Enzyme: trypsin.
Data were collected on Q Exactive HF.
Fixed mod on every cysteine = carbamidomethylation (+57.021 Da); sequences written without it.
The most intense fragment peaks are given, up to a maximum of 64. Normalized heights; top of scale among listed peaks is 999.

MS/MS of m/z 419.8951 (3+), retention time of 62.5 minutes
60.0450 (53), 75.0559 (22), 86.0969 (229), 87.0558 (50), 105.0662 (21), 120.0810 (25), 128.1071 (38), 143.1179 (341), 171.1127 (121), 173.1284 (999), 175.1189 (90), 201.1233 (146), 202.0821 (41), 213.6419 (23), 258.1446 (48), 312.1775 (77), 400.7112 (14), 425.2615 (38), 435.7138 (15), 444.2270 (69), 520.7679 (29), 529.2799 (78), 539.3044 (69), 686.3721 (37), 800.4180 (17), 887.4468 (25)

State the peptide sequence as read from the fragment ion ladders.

The precursor's neutral mass is 1256.663 Da, given m/z 419.8951 and charge 3+.

Reading from the C-terminal end, the y series starts at water plus a proton (19.018):
y1 175.1189: +156.1011 = R
y2 312.1775: +137.0586 = H
y3 425.2615: +113.0840 = L/I
y4 539.3044: +114.0429 = N
y5 686.3721: +147.0677 = F
y6 800.4180: +114.0459 = N
y7 887.4468: +87.0288 = S
Step from the final y ion to the whole peptide (MH+): 370.22 = an open gap

The b ladder begins at 1.007 (a proton) and is read from the N-terminus:
b2 201.1233: +200.1160 = possibly L/I + S, or T + V
b3 258.1446: +57.0213 = G

Across the two ladders, b 258.1446 to the complement of y 887.4468: 113.09 = L/I

Partial sequence: {200.1160}GLSNFNLHR. Leu and Ile weigh the same, so both are written L.

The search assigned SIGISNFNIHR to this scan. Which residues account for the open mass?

The gap of 200.1160 is SI, calculated 200.116.
The peptide's calculated mass is 1256.663 Da.

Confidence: 99%
Ion assignments:
y1+ +R	175.1189
y2+ +H	312.1775
y3+ +I	425.2615
y4+ +N	539.3044
y5+ +F	686.3721
y6+ +N	800.4180
y6++	400.7112
y7+ +S	887.4468
y7++	444.2270
y9++ +GI	529.2799
b2+ +SI	201.1233
b3+ +G	258.1446
y7-NH3++	435.7138
y9-NH3++	520.7679
a1+	60.0450
a2+	173.1284
IG-CO internal	143.1179
IG internal	171.1127
SN internal	202.0821
Imm-L/I	86.0969
Imm-N	87.0558
Imm-F	120.0810